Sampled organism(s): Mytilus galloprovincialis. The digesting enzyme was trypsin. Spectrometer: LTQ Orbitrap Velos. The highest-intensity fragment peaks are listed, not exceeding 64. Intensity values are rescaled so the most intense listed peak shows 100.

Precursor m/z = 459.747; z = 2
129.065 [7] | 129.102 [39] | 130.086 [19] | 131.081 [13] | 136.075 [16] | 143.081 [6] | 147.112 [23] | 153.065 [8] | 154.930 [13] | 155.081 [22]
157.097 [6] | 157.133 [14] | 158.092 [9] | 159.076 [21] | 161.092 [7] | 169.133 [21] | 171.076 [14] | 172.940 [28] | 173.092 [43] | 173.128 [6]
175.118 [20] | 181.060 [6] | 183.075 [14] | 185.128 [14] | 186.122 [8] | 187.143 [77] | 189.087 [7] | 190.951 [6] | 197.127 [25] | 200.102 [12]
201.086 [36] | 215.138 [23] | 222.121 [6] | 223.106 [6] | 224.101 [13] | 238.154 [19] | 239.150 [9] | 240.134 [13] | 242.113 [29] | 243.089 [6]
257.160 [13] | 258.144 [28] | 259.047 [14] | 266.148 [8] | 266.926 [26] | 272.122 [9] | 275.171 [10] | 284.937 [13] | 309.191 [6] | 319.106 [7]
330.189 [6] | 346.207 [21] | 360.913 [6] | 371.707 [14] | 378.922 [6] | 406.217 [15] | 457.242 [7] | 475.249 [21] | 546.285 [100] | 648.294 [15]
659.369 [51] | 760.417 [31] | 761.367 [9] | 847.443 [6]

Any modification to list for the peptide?
No, none to report.

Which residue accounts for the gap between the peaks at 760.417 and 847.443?
Observed difference: 87.026. Matching residue: serine (S). Residue mass: 87.032.

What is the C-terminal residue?
K, lysine.

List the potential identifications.
ASTLAEAQK, probability 99%

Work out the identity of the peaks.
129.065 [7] ? | 129.102 [39] y1-H2O | 130.086 [19] y1-NH3 | 131.081 [13] a2 | 136.075 [16] ? | 143.081 [6] ? | 147.112 [23] y1 | 153.065 [8] ? | 154.930 [13] ? | 155.081 [22] ?
157.097 [6] ? | 157.133 [14] ? | 158.092 [9] ? | 159.076 [21] b2 | 161.092 [7] ? | 169.133 [21] ? | 171.076 [14] ? | 172.940 [28] ? | 173.092 [43] ? | 173.128 [6] ?
175.118 [20] ? | 181.060 [6] ? | 183.075 [14] ? | 185.128 [14] ? | 186.122 [8] ? | 187.143 [77] ? | 189.087 [7] ? | 190.951 [6] ? | 197.127 [25] ? | 200.102 [12] ?
201.086 [36] ? | 215.138 [23] ? | 222.121 [6] ? | 223.106 [6] ? | 224.101 [13] ? | 238.154 [19] ? | 239.150 [9] ? | 240.134 [13] ? | 242.113 [29] b3-H2O | 243.089 [6] ?
257.160 [13] y2-H2O | 258.144 [28] y2-NH3 | 259.047 [14] ? | 266.148 [8] ? | 266.926 [26] ? | 272.122 [9] internal AEA | 275.171 [10] y2 | 284.937 [13] ? | 309.191 [6] ? | 319.106 [7] ?
330.189 [6] y6^2 | 346.207 [21] y3 | 360.913 [6] ? | 371.707 [14] y7-H2O^2 | 378.922 [6] ? | 406.217 [15] ? | 457.242 [7] y4-H2O | 475.249 [21] y4 | 546.285 [100] y5 | 648.294 [15] ?
659.369 [51] y6 | 760.417 [31] y7 | 761.367 [9] ? | 847.443 [6] y8

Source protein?
Collagen, type VI, alpha (MGAL_10B082815, A0A8B6CFS9), residues 846 to 854.

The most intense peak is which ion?
The peak at m/z 546.285 belongs to y5, i.e. the last 5 residues (AEAQK), charge 1+.

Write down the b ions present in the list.
b2.